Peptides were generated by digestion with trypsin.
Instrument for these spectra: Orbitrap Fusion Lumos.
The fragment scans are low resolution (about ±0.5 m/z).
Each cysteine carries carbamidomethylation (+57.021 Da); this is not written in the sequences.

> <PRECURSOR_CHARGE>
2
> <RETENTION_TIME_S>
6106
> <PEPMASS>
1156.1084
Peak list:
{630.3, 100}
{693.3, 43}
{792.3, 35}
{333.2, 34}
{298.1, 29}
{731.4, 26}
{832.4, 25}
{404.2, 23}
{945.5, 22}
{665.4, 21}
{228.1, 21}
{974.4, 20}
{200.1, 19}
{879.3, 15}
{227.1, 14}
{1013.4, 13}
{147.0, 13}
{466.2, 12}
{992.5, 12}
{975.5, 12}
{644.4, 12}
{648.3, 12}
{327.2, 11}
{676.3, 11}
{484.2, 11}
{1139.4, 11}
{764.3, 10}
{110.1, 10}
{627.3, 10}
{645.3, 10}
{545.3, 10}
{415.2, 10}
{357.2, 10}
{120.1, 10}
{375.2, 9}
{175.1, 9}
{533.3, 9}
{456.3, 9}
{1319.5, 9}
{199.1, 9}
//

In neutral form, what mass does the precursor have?
(m/z − 1.00728) × 2 = 2310.202 Da.

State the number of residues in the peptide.
Residue count: 20.

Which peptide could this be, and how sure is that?
NLVDNHVSIFNILTTPEAWK (99%)

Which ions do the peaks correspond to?
110.1 is imm. H, 120.1 is imm. F, 147.0 is y1, 200.1 is a2, 228.1 is b2, 327.2 is b3, 333.2 is y2, 404.2 is y3, 533.3 is y4, 627.3 is b11(2+), 630.3 is y5, 665.4 is a6, 676.3 is b6-NH3, 693.3 is b6, 731.4 is y6, 764.3 is a7, 792.3 is b7, 832.4 is y7, 879.3 is b8, 945.5 is y8, 974.4 is b9-H2O, 992.5 is b9, 1319.5 is y11

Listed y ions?
y1, y2, y3, y4, y5, y6, y7, y8 and y11.